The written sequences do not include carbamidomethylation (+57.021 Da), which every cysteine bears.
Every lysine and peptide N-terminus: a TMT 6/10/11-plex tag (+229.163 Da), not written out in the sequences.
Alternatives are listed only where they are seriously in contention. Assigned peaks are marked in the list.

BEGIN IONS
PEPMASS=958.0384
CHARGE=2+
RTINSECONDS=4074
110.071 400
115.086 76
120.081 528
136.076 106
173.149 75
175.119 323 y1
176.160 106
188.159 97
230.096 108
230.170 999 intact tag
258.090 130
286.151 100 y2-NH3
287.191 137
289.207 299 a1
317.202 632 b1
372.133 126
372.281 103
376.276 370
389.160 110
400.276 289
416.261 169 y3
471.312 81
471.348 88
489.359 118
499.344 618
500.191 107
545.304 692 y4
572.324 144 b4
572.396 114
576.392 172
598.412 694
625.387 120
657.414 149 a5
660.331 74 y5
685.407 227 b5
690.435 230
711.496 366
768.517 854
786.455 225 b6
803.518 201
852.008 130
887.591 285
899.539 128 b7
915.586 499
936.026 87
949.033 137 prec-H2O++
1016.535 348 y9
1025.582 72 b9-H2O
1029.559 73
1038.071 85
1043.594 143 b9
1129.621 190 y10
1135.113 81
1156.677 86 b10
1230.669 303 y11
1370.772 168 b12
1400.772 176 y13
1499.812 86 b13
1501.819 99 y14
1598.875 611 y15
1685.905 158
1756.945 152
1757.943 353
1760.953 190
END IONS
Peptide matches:
1. SPTGLTLGSLVDEIQR (99%)
Modified residues: only the fixed ones; Calculated monoisotopic mass: 1914.0625 Da; Mass error: -0.1 ppm; Matched intensity: 43%; Source protein: Peroxisomal bifunctional enzyme (Ehhadh, Q9DBM2); Location: 68-83; Species: Mus musculus; Measured neutral mass: 1914.062 Da; Order not shown by the fragments: G8-S9, I14-Q15

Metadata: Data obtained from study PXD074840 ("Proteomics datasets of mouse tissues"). The sample was prepared from Mus musculus. Conditions of this sample: strain: C57BL/6N; sex: male and female mixed in TMT set. Protease for the digest: trypsin. Mass spectrometer Orbitrap Exploris 240, fragmentation HCD.